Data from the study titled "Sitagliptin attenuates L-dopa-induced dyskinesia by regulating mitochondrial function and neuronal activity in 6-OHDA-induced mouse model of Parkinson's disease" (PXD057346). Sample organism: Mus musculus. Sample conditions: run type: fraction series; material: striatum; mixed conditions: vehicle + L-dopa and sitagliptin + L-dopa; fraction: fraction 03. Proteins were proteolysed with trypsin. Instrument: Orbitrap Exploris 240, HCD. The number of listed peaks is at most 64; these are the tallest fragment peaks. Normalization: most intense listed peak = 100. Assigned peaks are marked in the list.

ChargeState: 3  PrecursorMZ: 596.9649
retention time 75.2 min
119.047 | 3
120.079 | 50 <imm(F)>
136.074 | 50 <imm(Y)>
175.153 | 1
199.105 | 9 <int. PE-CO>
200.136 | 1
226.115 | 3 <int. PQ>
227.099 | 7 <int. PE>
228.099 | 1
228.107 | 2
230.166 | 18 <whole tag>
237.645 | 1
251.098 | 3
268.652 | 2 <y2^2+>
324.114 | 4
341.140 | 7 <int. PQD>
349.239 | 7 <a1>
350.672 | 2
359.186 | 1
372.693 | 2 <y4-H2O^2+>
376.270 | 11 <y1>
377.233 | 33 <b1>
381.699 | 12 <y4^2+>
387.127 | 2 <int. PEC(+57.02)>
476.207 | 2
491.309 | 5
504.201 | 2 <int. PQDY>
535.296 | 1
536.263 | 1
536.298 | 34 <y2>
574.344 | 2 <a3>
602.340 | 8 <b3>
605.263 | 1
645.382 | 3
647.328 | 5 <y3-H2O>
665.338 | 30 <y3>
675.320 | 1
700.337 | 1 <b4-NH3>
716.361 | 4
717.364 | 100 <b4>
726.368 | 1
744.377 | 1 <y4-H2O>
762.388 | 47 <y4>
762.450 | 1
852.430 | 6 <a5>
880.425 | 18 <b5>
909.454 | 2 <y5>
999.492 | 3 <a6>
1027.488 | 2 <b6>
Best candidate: (+229.16)-FPQDYFPEC(+57.02)K(+229.16)
Chance of being right: 0.99
Modifications: a TMT 6/10/11-plex tag on the N-terminus, carbamidomethylation on C9 and a TMT 6/10/11-plex tag on K10
Theoretical neutral mass: 1787.8958 Da
Mass error: -12.8 ppm
Matched intensity: 93%
Cleavages seen: 8 of 9
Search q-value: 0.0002
Measured neutral mass: 1787.873 Da